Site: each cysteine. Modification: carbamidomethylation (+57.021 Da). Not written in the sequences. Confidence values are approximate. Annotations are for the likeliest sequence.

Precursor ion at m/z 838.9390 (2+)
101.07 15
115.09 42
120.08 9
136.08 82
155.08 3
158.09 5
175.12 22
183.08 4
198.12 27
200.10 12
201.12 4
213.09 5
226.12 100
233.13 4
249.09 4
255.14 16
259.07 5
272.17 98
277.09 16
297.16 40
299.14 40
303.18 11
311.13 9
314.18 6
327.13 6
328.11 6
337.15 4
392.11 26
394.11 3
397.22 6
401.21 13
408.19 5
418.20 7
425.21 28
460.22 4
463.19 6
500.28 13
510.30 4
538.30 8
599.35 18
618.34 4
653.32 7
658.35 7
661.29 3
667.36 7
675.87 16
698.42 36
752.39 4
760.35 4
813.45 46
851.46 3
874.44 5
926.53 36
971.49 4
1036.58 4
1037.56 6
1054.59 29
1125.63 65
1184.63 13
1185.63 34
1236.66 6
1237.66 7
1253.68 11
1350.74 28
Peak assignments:
101.07  imm. Q
136.08  imm. Y
158.09  y1-NH3+
175.12  y1+
198.12  int(PQ-CO)
200.10  int(QA)
226.12  int(PQ)
255.14  y2-NH3+
272.17  y2+
297.16  int(PQA)
299.14  a2+
327.13  b2+
401.21  y3+
425.21  int(PQAQ)
460.22  int(YPQA)
500.28  y4+
538.30  int(PQAQI)
599.35  y5+
618.34  y11-H2O++
653.32  int(PQAQID)
667.36  y12-NH3++
675.87  y12++
698.42  y6+
813.45  y7+
926.53  y8+
1036.58  y9-H2O+
1037.56  y9-NH3+
1054.59  y9+
1125.63  y10+
1236.66  y11-NH3+
1237.66  y11-NH3+ M+1
1253.68  y11+
1350.74  y12+
First choice: YYPQAQIDVVVEPR (99%)
PTMs: none
Chemical formula: C77H117N19O23
Share of listed intensity explained: 76%
Backbone bonds with an ion: 12 of 13
Neutral mass: 1675.863 Da

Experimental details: Source organism: Synechococcus elongatus PCC 7942 = FACHB-805. Recorded for this sample: strain: PCC 7942; material: isolated thylakoid membranes; genotype: wild type; medium: BG11; treatment: growth light (40 µmol photons m-2 s-1); time: 14 days. Protease used: trypsin. The mass spectrometer was Q Exactive.